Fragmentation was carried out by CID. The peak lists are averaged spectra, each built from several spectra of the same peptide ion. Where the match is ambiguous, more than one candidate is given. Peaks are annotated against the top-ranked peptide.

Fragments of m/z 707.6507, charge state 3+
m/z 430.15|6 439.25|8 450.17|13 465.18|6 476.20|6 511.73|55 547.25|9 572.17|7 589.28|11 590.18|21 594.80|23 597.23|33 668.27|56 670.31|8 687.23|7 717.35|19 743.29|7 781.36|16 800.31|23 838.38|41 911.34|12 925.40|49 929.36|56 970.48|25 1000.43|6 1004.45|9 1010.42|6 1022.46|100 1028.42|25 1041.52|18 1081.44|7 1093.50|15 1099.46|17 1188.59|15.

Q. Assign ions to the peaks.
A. 450.17: y3 +C(cam)DR | 597.23: y4 +F | 668.27: y5 +A | 781.36: y6 +L | 838.38: y7 +G | 925.40: y8 +S | 1022.46: y9 +P | 511.73: y9^2 | 1093.50: y10 +A | 547.25: y10^2 | 430.15: b5 | 590.18: b6 +C(cam) | 687.23: b7 +P | 800.31: b8 +L | 929.36: b9 +E | 1028.42: b10 +V | 1099.46: b11 +A | 1004.45: y9-18 | 572.17: b6-18 | 911.34: b9-18 | 1010.42: b10-18 | 1081.44: b11-18 | 1000.43: a10 | 439.25: PLEV internal

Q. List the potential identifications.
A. ADGGEC(cam)PLEVAPSGLAFC(cam)DR, probability 99%

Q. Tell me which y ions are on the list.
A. y3, y4, y5, y6, y7, y8, y9 and y10.